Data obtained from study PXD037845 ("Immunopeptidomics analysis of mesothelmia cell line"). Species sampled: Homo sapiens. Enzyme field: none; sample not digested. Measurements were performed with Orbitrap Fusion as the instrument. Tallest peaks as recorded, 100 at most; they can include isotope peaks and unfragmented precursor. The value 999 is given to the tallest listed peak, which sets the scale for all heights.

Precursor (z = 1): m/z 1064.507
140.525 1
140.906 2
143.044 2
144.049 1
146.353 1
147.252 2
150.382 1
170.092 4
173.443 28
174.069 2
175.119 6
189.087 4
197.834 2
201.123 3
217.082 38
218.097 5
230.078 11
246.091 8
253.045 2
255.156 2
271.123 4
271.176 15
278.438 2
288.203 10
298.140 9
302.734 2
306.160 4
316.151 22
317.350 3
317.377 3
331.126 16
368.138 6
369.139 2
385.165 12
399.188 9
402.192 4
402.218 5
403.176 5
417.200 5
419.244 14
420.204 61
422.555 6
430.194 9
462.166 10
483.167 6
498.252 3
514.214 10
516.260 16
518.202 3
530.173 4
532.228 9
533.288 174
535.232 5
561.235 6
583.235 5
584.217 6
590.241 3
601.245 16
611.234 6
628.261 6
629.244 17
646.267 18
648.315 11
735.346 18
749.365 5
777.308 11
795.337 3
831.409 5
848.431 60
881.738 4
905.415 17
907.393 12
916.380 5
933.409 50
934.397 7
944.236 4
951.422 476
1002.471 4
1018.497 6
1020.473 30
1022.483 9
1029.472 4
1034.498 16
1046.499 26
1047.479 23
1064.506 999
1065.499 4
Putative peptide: SEVTDNMRI
Est. probability: 0.99
Alternatives: n/a
Calculated monoisotopic mass: 1063.4968 Da; Explained intensity: 64%; Taxon: Homo sapiens; Residues whose order the peaks leave open: S1-E2
What each peak is: 189.087 a2, 217.082 b2, 288.203 y2, 316.151 b3, 331.126 internal-TDN, 399.188 b4-H2O, 402.192 internal-NMR, 417.200 b4, 419.244 y3, 430.194 internal-VTDN, 462.166 internal-TDNM, 514.214 b5-H2O, 516.260 y4-NH3, 532.228 b5, 533.288 y4, 628.261 b6-H2O, 629.244 b6-NH3, 646.267 b6, 648.315 y5, 749.365 y6, 777.308 b7, 831.409 y7-NH3, 848.431 y7, 905.415 a8, 916.380 b8-NH3, 933.409 b8, 1046.499 precursor-H2O, 1047.479 precursor-NH3, 1064.506 precursor